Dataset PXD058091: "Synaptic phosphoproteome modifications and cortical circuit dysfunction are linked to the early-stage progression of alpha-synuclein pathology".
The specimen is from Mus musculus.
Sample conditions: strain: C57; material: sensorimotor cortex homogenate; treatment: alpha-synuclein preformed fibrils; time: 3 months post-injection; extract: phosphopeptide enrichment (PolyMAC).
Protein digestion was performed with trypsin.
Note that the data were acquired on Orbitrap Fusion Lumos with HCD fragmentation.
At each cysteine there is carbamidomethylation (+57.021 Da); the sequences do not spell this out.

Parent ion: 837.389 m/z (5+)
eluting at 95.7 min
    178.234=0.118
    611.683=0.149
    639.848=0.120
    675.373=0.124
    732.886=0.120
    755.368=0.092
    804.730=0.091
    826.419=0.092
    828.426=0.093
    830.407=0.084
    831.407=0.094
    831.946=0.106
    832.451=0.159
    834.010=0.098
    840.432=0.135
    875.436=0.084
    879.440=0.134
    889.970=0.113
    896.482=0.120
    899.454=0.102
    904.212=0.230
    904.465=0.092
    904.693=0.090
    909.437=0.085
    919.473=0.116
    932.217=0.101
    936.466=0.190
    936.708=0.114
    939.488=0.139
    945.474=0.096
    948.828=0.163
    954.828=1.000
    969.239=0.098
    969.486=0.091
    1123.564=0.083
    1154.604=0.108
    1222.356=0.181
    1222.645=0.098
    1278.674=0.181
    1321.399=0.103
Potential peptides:
#1 GGHS(+79.97)DEEEDEGVPASYHTVSLQVSQDLLDLMHTLHTR (about even, 55%)
Peak identities: b11^2+ = 611.683, y11^2+ = 675.373, y12^2+ = 732.886, y14^2+ = 840.432, y15^2+ = 889.970, y16-NH3^2+ = 945.474, y25^3+ = 954.828, y9 = 1123.564, b11 = 1222.356, y21^2+ = 1222.645